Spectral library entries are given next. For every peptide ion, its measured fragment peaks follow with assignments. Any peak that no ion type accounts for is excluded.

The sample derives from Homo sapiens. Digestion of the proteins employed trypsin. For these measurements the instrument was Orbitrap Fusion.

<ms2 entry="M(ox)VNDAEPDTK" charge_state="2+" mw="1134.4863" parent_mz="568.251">
<mz>129.102 130.086 147.113 213.087 219.116 247.111 248.161 314.135 329.148 361.156 430.159 442.234 460.242 660.322 775.351 872.367 889.397 988.461</mz>
<I>52 22 44 8 100 15 52 9 6 9 9 10 84 18 16 11 44 27</I>
<assignment>"y1-H2O" "y1-NH3" "y1" "int PD" "a2" "b2" "y2" "int PDT" "int VND" "b3" "int NDAE" "y4-H2O" "y4" "y6" "y7" "y8-NH3" "y8" "y9"</assignment>
</ms2>
Posterior probability: 99%

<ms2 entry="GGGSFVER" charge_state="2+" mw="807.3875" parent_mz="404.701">
<mz>112.087 115.050 117.066 120.081 127.050 145.061 158.093 172.072 175.119 201.124 207.113 217.099 219.150 229.119 231.112 235.109 241.093 247.145 259.105 275.654 286.153 287.136 304.163 338.676 386.208 533.278 550.302 619.328 637.335 676.347 694.356</mz>
<I>4 44 12 44 16 13 9 19 74 6 24 7 16 7 7 9 10 7 5 9 6 14 59 20 7 4 100 5 39 10 43</I>
<assignment>"imm R-NH3" "b2" "int GS-CO" "imm F" "int GS-H2O" "int GS" "y1-NH3" "b3" "y1" "int VE-CO" "int SF-CO" "int SF-H2O" "int FV-CO" "int VE" "a4" "int SF" "b4-H2O" "int FV" "b4" "y4 2+" "y2-H2O" "y2-NH3" "y2" "y6-H2O 2+" "y3-NH3" "y4-NH3" "y4" "y5-H2O" "y5" "y6-H2O" "y6"</assignment>
</ms2>
Posterior probability: 98%

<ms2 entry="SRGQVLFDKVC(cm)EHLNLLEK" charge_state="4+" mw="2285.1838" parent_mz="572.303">
<mz>110.072 120.081 129.102 130.086 147.113 228.134 258.147 276.158 429.222 528.292 568.051 595.633 613.381 616.373 628.324 641.377 714.032 729.447 749.878 750.385 779.378 823.421 903.473</mz>
<I>31 99 96 35 51 16 22 15 42 100 27 53 33 28 26 59 27 25 25 27 25 72 24</I>
<assignment>"imm H" "imm F" "y1-H2O" "y1-NH3" "y1" "int QV" "y2-H2O" "y2" "b4" "b5" "precursor-NH3 4+" "b15 3+" "a6" "y5" "y10 2+" "b6" "b18 3+" "y6" "y12 2+" "y12 2+ 13C" "b13 2+" "y13 2+" "b8"</assignment>
</ms2>
Posterior probability: 99%